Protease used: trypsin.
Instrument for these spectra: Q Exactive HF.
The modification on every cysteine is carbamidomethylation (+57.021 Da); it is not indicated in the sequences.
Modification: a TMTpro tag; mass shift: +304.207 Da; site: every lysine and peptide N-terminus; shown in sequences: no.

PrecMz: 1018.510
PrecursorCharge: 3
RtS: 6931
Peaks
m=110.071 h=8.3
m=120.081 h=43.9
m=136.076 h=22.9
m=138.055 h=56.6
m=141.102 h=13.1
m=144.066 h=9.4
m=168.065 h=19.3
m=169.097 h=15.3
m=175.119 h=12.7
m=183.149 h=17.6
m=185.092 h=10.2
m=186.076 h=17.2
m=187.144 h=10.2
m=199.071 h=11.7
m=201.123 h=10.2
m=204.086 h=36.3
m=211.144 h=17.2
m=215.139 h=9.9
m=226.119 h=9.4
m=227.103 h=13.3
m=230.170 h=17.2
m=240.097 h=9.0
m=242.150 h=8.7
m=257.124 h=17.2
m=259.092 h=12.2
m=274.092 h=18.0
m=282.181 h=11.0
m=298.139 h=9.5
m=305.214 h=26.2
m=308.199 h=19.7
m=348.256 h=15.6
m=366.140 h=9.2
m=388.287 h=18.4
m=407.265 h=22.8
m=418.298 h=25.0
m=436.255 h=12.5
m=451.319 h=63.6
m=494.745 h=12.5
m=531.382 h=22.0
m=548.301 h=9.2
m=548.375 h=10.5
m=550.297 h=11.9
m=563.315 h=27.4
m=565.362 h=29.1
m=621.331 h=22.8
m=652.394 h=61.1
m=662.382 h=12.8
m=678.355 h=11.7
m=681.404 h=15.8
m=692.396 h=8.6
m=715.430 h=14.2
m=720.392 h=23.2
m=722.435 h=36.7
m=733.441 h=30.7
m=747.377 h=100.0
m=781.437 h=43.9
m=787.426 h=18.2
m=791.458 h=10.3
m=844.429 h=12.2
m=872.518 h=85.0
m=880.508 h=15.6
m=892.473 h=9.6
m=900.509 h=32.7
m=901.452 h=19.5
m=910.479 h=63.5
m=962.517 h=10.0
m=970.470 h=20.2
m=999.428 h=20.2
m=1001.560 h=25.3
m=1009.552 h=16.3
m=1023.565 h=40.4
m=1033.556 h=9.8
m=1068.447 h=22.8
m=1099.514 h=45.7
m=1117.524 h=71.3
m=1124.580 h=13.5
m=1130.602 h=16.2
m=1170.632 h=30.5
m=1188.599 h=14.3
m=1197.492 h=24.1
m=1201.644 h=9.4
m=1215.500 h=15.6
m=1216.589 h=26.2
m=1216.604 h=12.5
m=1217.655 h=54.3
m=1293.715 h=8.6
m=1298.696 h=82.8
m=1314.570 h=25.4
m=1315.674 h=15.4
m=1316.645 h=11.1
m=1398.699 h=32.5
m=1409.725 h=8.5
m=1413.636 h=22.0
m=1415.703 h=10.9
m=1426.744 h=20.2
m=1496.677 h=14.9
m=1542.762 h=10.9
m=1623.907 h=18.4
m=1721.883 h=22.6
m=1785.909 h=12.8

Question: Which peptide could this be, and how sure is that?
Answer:
#1 MNAGS(+79.97)PGSEVVTLQQFLEESNK | 99%

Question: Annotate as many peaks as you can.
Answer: immonium F 120.081, int TL-CO 187.144, int VT 201.123, int TL 215.139, int LQ 242.150, int QQ 257.124, int EE 259.092, tag ion 305.214, b1+ 436.255, y1+ 451.319, b2+ 550.297, y2+ 565.362, b3+ 621.331, y3+ 652.394, b4+ 678.355, b5-H3PO4+ 747.377, y4+ 781.437, b6-H3PO4+ 844.429, y5-H2O+ 892.473, b7-H3PO4+ 901.452, y5+ 910.479, b7+ 999.428, y6+ 1023.565, b8-H2O+ 1068.447, b9-H3PO4+ 1117.524, y7+ 1170.632, b9-H2O+ 1197.492, b9+ 1215.500, b10-H3PO4+ 1216.589, y8+ 1298.696, b10+ 1314.570, y9-NH3+ 1409.725, b11+ 1413.636, y9+ 1426.744, b12-H2O+ 1496.677, b15-H3PO4+ 1785.909

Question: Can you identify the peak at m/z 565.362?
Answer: The ion y2+ accounts for m/z 565.362: the last 2 residues (NK), charge 1+.